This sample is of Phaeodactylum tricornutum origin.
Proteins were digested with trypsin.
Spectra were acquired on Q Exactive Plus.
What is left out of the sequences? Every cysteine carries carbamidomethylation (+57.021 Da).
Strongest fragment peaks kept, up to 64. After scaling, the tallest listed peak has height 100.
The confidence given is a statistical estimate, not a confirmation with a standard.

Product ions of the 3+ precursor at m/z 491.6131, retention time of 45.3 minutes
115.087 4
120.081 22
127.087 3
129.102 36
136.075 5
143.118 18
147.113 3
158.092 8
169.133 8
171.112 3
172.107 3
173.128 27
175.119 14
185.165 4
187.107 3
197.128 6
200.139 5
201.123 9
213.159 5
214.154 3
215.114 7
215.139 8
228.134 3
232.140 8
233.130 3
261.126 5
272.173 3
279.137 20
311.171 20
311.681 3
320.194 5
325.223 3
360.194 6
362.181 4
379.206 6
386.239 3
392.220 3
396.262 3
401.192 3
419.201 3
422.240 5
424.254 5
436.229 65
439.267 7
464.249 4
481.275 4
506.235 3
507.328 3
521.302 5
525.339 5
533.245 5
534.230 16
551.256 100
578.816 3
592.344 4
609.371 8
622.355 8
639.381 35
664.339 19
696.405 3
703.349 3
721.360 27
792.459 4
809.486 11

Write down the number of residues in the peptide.
Residue count: 14.

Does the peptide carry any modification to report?
The answer is yes: deamidation on N10.

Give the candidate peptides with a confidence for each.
{"SLKPVNIGIN[Deamidated]GFGR": "99%"}

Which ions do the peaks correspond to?
y5 551.256
y4 436.229
b6 639.381
a2 173.128
y7 721.360
imm(F) 120.081
internal PVN 311.171
y6 664.339
internal IG-CO 143.118
y5-NH3 534.230
y1 175.119
b8 809.486
b2 201.123
y2 232.140
b6-NH3 622.355
internal PV-CO 169.133
y1-NH3 158.092
y2-NH3 215.114
internal KPVN 439.267
internal PV 197.128
y3 379.206
internal PVNI 424.254
internal NI-CO 200.139
b5 525.339
b6^2+ 320.194
y3-NH3 362.181
internal PVNIG 481.275
b8-NH3 792.459
internal IG 171.112
b6-NH3^2+ 311.681
y4-NH3 419.201
internal NI 228.134
b5-H2O 507.328
internal KPV 325.223

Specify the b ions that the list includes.
b2, b5, b6 and b8.